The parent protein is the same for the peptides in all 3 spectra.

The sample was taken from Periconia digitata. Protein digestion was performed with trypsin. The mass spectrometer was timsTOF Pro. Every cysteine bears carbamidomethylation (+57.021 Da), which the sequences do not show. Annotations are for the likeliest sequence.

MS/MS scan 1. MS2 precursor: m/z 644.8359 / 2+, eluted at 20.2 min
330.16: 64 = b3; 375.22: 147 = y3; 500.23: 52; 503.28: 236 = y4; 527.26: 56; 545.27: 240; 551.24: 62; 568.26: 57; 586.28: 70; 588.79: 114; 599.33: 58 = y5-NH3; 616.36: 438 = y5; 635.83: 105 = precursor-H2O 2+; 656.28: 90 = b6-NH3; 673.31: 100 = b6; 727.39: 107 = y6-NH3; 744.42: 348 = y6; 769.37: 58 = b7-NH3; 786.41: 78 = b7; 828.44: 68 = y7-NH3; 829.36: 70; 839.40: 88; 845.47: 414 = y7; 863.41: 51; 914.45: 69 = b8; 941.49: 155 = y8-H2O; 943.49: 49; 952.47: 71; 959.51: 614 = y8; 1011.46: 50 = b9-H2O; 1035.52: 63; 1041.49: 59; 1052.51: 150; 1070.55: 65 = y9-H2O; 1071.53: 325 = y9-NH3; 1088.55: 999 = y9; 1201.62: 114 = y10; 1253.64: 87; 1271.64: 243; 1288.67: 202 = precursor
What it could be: {"SIENTQLQDLK": 0.99}

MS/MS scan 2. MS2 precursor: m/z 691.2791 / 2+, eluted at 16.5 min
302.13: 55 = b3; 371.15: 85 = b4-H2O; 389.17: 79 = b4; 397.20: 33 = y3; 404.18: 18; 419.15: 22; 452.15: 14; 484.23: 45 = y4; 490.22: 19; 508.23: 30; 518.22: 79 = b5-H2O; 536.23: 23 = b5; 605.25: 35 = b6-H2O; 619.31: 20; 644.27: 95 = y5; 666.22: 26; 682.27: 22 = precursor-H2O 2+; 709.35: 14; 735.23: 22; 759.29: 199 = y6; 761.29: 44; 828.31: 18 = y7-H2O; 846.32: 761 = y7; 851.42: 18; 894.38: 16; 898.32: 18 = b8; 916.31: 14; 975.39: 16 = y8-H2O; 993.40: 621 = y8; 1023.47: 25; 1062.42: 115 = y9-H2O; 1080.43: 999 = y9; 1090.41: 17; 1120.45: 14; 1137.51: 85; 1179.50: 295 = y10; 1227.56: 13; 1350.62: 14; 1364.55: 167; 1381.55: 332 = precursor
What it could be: {"SDVSFSDCSSYK": 0.99}

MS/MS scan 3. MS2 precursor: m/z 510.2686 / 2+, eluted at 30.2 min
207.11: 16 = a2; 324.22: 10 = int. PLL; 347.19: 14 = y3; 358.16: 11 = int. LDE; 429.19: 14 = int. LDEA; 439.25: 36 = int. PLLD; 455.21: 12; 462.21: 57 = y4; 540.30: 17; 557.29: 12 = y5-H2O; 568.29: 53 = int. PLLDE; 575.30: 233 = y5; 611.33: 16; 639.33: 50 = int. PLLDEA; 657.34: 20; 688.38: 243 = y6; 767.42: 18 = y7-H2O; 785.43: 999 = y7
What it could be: {"SFPLLDEAK": 0.99}

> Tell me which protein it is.
Uncharacterized protein (PDIGIT_LOCUS11428, A0A9W4XRT3).

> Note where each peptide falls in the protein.
SDVSFSDCSSYK (33-44), SFPLLDEAK (105-113), SIENTQLQDLK (139-149).

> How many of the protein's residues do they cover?
Together they cover 32 out of 394 residues (8%).